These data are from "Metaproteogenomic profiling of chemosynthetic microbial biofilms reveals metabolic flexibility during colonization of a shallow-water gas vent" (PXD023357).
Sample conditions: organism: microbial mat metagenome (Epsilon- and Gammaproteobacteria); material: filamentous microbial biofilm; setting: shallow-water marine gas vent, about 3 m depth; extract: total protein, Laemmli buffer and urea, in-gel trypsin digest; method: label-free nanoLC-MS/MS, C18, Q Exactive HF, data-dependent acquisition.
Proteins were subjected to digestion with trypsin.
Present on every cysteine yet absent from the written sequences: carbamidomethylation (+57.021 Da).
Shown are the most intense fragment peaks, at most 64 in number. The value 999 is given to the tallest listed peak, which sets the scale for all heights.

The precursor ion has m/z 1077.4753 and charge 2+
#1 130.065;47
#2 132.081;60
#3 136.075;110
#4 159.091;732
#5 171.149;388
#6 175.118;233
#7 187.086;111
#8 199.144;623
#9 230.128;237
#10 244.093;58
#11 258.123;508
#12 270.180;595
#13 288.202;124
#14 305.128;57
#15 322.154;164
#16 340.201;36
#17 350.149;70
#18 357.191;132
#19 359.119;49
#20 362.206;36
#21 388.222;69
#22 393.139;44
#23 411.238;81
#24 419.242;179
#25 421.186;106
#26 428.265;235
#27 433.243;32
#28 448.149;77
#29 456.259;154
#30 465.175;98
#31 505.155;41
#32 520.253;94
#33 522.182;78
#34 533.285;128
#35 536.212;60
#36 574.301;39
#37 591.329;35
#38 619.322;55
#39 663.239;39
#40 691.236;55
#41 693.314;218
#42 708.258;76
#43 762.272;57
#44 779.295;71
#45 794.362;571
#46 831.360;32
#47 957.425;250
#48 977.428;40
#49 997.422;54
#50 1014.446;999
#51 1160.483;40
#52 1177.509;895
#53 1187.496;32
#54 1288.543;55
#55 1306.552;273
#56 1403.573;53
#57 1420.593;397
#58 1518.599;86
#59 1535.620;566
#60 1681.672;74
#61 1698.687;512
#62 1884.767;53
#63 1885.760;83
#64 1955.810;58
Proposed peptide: VVAWYDNEYGYTCNMLR (prob. 99%)
Elemental formula: C96H136N24O29S2
Theoretical neutral mass: 2152.9346 Da
Precursor mass error: +0.6 ppm
Bond coverage: 15 of 16
Residues whose order the peaks leave open: none
Peak annotations:
175.118 y1
288.202 y2
419.242 y3
533.285 y4
693.314 y5
794.362 y6
957.425 y7
1014.446 y8
1177.509 y9
1306.552 y10
1420.593 y11
1535.620 y12
1698.687 y13
1884.767 y14
1955.810 y15
199.144 b2
270.180 b3
456.259 b4
619.322 b5
977.428 b8
997.422 y8-NH3
1160.483 y9-NH3
1288.543 y10-H2O
1403.573 y11-NH3
1518.599 y12-NH3
831.360 b7-NH3
171.149 a2
428.265 a4
591.329 a5
230.128 internal AW-CO
244.093 internal NE
258.123 internal AW
322.154 internal WY-CO
350.149 internal WY
357.191 internal VAW
359.119 internal DNE
393.139 internal YDN
421.186 internal AWY
465.175 internal WYD
520.253 internal VAWY
522.182 internal YDNE
536.212 internal AWYD
136.075 Imm-Y
159.091 Imm-W
1885.760 y14 13C